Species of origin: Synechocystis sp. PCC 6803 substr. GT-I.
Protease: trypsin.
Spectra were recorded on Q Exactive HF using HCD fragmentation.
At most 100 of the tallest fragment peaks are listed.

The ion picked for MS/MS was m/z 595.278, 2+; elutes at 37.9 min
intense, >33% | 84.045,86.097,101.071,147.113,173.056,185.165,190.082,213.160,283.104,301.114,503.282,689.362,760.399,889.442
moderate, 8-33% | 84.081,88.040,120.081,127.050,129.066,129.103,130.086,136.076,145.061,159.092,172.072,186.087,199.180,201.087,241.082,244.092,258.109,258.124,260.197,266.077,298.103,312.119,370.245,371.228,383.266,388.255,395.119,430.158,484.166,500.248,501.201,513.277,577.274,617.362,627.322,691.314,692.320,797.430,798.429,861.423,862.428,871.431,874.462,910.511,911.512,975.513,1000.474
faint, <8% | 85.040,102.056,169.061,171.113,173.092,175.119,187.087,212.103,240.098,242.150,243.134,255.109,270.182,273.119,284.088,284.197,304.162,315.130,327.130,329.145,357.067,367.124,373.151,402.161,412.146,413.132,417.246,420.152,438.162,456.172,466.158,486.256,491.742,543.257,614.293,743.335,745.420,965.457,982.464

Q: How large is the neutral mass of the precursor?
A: Mass (neutral) 1188.541 Da, computed as (m/z − 1.00728) × 2.

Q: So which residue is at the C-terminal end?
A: That is lysine (K).

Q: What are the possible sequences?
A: DGQEAWDQLK, almost certain, 99%

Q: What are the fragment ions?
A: 147.113 = y_1 | 260.197 = y_2 | 388.255 = y_3 | 503.282 = y_4 | 689.362 = y_5 | 760.399 = y_6 | 889.442 = y_7 | 173.056 = b_2 | 301.114 = b_3 | 430.158 = b_4 | 129.103 = y_1-H2O | 130.086 = y_1-NH3 | 370.245 = y_3-H2O | 371.228 = y_3-NH3 | 486.256 = y_4-NH3 | 871.431 = y_7-H2O | 1000.474 = y_8-NH3 | 500.248 = y_8-H2O^2 | 283.104 = b_3-H2O | 284.088 = b_3-NH3 | 412.146 = b_4-H2O | 413.132 = b_4-NH3 | 484.166 = b_5-NH3 | 88.040 = a_1 | 145.061 = a_2 | 273.119 = a_3 | 402.161 = a_4 | 186.087 = int GQ | 240.098 = int QE-H2O | 242.150 = int QL | 244.092 = int DQ | 258.109 = int QE | 258.124 = int AW | 315.130 = int GQE | 329.145 = int QEA | 373.151 = int AWD | 543.257 = int WDQL | 84.045 = imm E-H2O | 84.081 = imm K-NH3 | 86.097 = imm L/I | 101.071 = imm Q | 102.056 = imm E | 159.092 = imm W
Another precursor seems to contribute: EAIEQSILER, charge 2, m/z 594.32; its peaks: 175.119 = y_1 | 201.087 = b_2 | 304.162 = y_2 | 417.246 = y_3 | 617.362 = y_5 | 745.420 = y_6 | 874.462 = y_7